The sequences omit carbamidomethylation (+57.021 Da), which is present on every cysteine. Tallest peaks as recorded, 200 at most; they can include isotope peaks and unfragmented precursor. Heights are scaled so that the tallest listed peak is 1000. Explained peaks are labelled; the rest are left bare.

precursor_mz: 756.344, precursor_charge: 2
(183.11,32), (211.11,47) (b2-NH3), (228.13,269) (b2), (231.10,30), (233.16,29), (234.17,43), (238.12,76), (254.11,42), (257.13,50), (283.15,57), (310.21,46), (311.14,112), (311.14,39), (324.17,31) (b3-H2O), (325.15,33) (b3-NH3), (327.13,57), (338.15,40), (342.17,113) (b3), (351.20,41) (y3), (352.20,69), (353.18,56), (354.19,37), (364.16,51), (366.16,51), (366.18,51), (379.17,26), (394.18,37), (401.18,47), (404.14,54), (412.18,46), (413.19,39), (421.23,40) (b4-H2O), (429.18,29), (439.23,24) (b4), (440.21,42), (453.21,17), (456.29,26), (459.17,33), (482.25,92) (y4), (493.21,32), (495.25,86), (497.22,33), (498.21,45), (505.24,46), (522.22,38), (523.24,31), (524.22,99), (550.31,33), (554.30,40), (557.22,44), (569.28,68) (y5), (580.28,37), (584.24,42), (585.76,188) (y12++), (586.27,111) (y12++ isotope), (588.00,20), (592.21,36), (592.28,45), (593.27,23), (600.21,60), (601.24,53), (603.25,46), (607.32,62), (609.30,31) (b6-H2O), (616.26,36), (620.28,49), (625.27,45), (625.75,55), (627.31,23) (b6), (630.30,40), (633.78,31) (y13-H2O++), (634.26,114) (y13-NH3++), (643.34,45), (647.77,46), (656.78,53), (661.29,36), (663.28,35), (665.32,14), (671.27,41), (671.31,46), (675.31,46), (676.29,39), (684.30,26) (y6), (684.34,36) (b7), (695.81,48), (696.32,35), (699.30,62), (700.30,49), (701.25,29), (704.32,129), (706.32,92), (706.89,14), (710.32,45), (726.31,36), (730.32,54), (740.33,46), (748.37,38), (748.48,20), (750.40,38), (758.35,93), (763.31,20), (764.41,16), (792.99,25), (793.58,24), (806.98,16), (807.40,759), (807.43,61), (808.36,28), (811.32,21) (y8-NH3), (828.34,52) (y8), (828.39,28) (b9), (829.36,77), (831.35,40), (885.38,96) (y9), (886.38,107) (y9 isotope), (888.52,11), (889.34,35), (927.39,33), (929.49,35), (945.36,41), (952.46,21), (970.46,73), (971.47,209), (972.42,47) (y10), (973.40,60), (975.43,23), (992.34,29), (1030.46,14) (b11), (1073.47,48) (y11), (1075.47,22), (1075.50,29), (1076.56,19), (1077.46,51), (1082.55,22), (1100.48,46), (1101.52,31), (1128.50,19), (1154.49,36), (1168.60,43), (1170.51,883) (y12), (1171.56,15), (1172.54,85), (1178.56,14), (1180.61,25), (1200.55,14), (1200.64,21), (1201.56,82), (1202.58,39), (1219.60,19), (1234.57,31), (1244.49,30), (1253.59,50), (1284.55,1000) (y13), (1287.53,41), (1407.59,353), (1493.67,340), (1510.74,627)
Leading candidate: NINPTSGGSDSMFGK, confident, 99%
Source protein: Putative tail fiber protein gp53-like C-terminal domain-containing protein (Fjoh_2057, A5FI81) | Taxon: Flavobacterium johnsoniae | Neutral mass: 1510.673 Da

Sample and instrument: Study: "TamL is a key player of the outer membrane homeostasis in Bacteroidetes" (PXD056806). The sample derives from Flavobacterium johnsoniae. Experimental condition: medium: CYE medium. For digestion, trypsin was used. Analysis was carried out on timsTOF Pro.